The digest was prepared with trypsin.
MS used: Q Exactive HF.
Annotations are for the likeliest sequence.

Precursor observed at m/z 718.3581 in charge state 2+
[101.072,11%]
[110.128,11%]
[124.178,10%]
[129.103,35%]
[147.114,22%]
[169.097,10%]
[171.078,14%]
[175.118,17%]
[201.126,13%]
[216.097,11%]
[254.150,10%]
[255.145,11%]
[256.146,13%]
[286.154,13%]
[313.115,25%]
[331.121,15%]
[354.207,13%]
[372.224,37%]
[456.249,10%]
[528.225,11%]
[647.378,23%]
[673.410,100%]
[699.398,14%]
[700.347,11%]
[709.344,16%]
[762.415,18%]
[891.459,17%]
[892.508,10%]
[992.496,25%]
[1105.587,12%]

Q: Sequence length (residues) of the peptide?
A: It has 13 residues.

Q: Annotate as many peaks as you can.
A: {"101.07": "a1", "129.10": "y1-18", "147.11": "y1", "169.10": "PA internal", "201.13": "y2-17", "216.10": "b2", "313.12": "b3-18", "331.12": "b3", "372.22": "y4", "528.23": "b5-17", "647.38": "y6", "709.34": "precursor-18(2+)", "762.42": "y7", "891.46": "y8", "992.50": "y9", "1105.59": "y10"}

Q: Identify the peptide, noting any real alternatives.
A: QSDLTEDFKGPAK
Conf.: 0.99
Could also be: none